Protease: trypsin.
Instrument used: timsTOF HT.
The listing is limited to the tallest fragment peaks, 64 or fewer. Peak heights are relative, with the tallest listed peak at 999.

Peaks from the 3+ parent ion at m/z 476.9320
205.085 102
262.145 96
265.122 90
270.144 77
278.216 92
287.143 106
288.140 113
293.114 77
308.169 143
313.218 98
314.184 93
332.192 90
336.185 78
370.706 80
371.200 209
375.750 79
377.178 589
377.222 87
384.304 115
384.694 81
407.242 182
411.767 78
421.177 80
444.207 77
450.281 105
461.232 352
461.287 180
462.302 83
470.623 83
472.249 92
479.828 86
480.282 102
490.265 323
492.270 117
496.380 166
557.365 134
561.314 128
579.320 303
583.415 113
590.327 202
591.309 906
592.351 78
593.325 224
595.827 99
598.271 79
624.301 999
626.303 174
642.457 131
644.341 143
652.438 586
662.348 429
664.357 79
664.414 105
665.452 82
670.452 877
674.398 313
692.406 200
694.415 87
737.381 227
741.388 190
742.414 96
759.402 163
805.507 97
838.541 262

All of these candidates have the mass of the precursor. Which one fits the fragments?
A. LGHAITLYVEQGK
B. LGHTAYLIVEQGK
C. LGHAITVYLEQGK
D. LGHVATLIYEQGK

Result: D, LGHVATLIYEQGK.

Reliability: confident, 99%
Annotation: b3 (308.17), y3-H2O (314.18), y3 (332.19), b4 (407.24), y4-NH3 (444.21), y4 (461.23), y10^2 (561.31), b6 (579.32), y5 (624.30), a7 (664.41), b7-H2O (674.40), b7 (692.41), y6 (737.38), b8 (805.51)